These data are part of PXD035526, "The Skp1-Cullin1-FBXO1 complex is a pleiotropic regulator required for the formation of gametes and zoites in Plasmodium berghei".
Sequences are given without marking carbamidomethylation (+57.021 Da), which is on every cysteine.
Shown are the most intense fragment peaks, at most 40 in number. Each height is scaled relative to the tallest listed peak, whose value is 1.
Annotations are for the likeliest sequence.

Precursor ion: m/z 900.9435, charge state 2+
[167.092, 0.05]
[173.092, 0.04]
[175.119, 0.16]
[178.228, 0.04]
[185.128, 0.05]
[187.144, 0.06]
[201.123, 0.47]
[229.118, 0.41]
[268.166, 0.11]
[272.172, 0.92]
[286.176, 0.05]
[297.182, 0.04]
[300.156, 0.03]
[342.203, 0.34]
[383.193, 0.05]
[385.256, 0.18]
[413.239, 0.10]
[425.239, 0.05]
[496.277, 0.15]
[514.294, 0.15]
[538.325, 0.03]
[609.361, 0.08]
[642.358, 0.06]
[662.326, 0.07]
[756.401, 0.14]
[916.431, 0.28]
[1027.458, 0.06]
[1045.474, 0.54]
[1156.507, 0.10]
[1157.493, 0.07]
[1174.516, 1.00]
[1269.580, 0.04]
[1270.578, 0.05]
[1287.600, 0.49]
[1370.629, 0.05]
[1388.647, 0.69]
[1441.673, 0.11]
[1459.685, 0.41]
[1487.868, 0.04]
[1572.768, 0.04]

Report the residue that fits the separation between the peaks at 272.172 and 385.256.
The interval measures 113.084 and matches leucine or isoleucine (L/I), residue mass 113.084.

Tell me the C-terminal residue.
Arginine, symbol R.

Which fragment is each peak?
175.12 = y1 +R; 272.17 = y2 +P; 385.26 = y3 +I; 642.36 = y5 +QE; 916.43 = y7 +CN; 1174.52 = y9 +EE; 1388.65 = y11 +TL; 1459.69 = y12 +A; 1572.77 = y13 +L; 229.12 = b2 +DL; 342.20 = b3 +L; 413.24 = b4 +A; 1287.60 = b11; 1156.51 = y9-H2O; 1157.49 = y9-NH3; 1370.63 = y11-H2O; 1441.67 = y12-H2O; 496.28 = b5-H2O; 609.36 = b6-H2O; 1269.58 = b11-H2O; 201.12 = a2; 173.09 = AT internal; 185.13 = LA internal; 268.17 = LAT-H2O internal; 286.18 = LAT internal; 1270.58 = b11-H2O isotope

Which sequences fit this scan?
DLLATLEECNQEIPR [0.99]